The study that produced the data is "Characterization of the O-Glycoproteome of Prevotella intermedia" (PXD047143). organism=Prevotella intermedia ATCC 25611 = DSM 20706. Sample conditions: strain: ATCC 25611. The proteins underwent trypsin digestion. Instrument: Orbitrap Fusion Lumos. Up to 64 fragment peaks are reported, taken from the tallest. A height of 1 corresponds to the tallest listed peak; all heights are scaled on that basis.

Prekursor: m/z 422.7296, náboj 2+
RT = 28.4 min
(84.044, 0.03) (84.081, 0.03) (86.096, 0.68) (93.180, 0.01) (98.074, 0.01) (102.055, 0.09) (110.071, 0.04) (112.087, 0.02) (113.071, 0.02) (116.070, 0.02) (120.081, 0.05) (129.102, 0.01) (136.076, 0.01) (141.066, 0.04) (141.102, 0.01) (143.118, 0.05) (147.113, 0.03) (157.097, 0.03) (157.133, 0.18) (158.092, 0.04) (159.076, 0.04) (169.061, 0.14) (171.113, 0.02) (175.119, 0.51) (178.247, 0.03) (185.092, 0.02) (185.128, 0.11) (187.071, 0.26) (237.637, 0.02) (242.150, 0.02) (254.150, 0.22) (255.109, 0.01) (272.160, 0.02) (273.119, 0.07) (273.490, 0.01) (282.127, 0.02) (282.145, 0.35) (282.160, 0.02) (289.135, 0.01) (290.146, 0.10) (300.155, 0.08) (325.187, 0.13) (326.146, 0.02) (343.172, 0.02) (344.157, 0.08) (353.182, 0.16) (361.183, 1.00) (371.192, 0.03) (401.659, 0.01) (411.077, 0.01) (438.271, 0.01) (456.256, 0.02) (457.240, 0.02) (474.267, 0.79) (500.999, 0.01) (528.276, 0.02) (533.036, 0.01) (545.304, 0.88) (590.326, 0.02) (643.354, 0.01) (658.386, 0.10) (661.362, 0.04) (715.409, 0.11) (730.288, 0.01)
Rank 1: EGLAIADR 99%
Modifications: none
Chemical formula: C35H61N11O13
Intensity explained: 86%
Backbone bonds with an ion: 7 of 7
Precursor neutral mass: 843.445 Da
Ions assigned:
84.04	immonium E-H2O
86.10	immonium L/I
102.06	a(1)
112.09	immonium R-NH3
143.12	GL-CO internal
157.13	LA-CO internal
158.09	y(1)-NH3
159.08	a(2)
169.06	b(2)-H2O
171.11	GL internal
175.12	y(1)
185.13	LA internal
187.07	b(2)
237.64	y(4)++
242.15	GLA internal
272.16	a(3)
273.12	y(2)-NH3
282.15	b(3)-H2O
290.15	y(2)
300.16	b(3)
343.17	y(3)-H2O
344.16	y(3)-NH3
353.18	b(4)-H2O
361.18	y(3)
371.19	b(4)
456.26	y(4)-H2O
457.24	y(4)-NH3
474.27	y(4)
528.28	y(5)-NH3
545.30	y(5)
658.39	y(6)
715.41	y(7)